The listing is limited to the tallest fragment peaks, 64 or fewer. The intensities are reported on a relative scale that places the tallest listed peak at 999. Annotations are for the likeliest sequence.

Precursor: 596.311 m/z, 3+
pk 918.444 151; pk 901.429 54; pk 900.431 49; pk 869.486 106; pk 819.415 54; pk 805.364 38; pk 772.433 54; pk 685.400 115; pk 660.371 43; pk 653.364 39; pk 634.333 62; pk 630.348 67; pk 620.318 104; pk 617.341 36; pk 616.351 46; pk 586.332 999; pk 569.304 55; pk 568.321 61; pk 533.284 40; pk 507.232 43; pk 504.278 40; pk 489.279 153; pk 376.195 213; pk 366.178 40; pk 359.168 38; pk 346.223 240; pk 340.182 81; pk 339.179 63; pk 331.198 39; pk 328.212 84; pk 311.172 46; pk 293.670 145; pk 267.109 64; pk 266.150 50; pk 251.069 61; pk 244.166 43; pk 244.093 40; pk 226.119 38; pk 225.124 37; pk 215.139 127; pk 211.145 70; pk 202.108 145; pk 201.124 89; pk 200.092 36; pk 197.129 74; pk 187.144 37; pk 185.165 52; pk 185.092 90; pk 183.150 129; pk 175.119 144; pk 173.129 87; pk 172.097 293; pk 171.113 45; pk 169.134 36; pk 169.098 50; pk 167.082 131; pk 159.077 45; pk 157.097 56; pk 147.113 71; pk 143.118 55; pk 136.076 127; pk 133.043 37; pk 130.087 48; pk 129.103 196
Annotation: [(143.118, "a2"), (157.097, "int. SP-CO"), (167.082, "int. SP-H2O"), (169.134, "int. VP-CO"), (171.113, "b2"), (175.119, "y1"), (183.150, "int. PL-CO"), (185.092, "int. SP"), (197.129, "int. VP"), (211.145, "int. PL"), (226.119, "int. PQ"), (293.670, "y6++"), (359.168, "y4-NH3"), (376.195, "y4"), (489.279, "y5"), (533.284, "b5"), (568.321, "y6-H2O"), (569.304, "y6-NH3"), (586.332, "y6"), (620.318, "b6"), (685.400, "y7"), (772.433, "y8"), (869.486, "y9"), (900.431, "b9-H2O"), (901.429, "b9-H2O iso1"), (918.444, "b9")]
Interpretation: IGPQHSPSNPSVPLGGSR
Assignment confidence: 0.99
Calculated mass: 1785.9122 Da | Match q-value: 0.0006

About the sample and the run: Digestion protease: trypsin. Precursors were fragmented using HCD; instrument: Q Exactive.